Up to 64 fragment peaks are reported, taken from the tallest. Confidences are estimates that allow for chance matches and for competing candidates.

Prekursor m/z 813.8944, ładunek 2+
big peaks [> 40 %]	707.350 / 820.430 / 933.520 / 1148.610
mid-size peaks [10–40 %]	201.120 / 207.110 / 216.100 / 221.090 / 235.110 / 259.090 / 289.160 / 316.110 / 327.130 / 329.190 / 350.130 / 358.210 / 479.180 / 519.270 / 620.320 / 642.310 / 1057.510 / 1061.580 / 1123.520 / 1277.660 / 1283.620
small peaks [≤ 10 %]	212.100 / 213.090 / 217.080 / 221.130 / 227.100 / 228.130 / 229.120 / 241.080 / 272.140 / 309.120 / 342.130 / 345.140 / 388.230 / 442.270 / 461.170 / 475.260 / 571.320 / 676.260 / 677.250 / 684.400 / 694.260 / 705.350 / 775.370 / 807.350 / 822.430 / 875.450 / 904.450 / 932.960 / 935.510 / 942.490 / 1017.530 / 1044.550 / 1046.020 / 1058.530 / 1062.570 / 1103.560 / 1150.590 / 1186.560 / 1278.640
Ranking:
  YGEESQIISTMVNR (confidence 0.99)
PTMs: none; Molecular formula: C68H111N19O25S; Precursor mass error: +1.4 ppm; Intensity explained: 60%; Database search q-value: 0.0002; Protein match: NADPH-dependent 3-keto-steroid reductase Hsd3b5 (Hsd3b5, P27364); Peptide ends: one end was not made by the enzyme; Order not fixed by the main ion series: Y1-G2, N13-R14
What each peak is:
m/z 216.100: internal SQ
m/z 217.080: internal ES
m/z 221.090: b2
m/z 241.080: internal EE-18
m/z 259.090: internal EE
m/z 272.140: y2-17
m/z 289.160: y2
m/z 327.130: internal ESQ-18
m/z 345.140: internal ESQ
m/z 350.130: b3
m/z 388.230: y3
m/z 461.170: b4-18
m/z 479.180: b4
m/z 519.270: y4
m/z 620.320: y5
m/z 676.260: b6-18
m/z 677.250: b6-17
m/z 694.260: b6
m/z 707.350: y6
m/z 807.350: b7
m/z 820.430: y7
m/z 933.520: y8
m/z 1044.550: y9-17
m/z 1061.580: y9
m/z 1148.610: y10
m/z 1277.660: y11

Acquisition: The sample was obtained from Rattus norvegicus. Protease: trypsin. Acquired on Q Exactive HF-X.